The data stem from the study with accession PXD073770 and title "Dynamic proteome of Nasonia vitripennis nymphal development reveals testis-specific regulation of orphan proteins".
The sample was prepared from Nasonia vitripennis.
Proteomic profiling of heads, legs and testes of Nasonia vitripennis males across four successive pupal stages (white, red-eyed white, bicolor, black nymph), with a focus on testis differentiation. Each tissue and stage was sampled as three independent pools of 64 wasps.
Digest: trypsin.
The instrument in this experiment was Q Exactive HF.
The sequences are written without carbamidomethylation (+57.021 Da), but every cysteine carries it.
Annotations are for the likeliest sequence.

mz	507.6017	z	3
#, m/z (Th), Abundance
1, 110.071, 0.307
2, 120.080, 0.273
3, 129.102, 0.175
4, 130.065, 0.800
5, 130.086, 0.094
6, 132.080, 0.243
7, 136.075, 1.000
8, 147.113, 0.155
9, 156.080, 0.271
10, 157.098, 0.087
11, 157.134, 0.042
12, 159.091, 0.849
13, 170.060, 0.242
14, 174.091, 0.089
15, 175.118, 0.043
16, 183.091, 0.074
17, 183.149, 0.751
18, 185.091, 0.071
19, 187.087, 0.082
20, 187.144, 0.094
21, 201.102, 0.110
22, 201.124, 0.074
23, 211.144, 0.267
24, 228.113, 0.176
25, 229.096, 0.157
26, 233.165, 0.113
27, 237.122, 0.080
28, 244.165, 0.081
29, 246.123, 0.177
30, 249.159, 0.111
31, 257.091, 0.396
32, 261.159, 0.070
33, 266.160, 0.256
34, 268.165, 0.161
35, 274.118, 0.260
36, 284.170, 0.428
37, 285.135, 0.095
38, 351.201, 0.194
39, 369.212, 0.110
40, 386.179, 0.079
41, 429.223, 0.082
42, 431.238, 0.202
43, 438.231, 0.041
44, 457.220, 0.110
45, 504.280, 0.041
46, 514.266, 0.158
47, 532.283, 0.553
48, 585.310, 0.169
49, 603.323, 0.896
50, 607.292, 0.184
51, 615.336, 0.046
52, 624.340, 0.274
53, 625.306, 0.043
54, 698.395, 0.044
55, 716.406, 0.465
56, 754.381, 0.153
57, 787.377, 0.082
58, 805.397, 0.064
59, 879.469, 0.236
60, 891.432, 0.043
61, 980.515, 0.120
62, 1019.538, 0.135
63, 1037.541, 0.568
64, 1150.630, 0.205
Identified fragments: 147.113 y1 +K | 284.170 y2 +H | 431.238 y3 +F | 532.283 y4 +T | 603.323 y5 +A | 716.406 y6 +L | 879.469 y7 +Y | 980.515 y8 +T | 1037.541 y9 +G | 1150.630 y10 +L | 624.340 y11++ +P | 274.118 b2 +WS | 129.102 y1-H2O | 130.086 y1-NH3 | 266.160 y2-H2O | 585.310 y5-H2O | 698.395 y6-H2O | 615.336 y11-H2O++ | 787.377 b7-H2O | 246.123 a2 | 157.098 internal SP-CO | 183.149 internal PL-CO | 185.091 internal SP | 211.144 internal PL | 268.165 internal PLG | 285.135 internal FH | 369.212 internal PLGT | 386.179 internal TFH | 457.220 internal ATFH | 110.071 immonium H | 120.080 immonium F | 136.075 immonium Y | 159.091 immonium W
First choice: WSPLGTYLATFHK 99%
Chemical formula: C74H105N17O18; Calculated monoisotopic mass: 1519.7823 Da; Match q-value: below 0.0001; Neutral mass: 1519.783 Da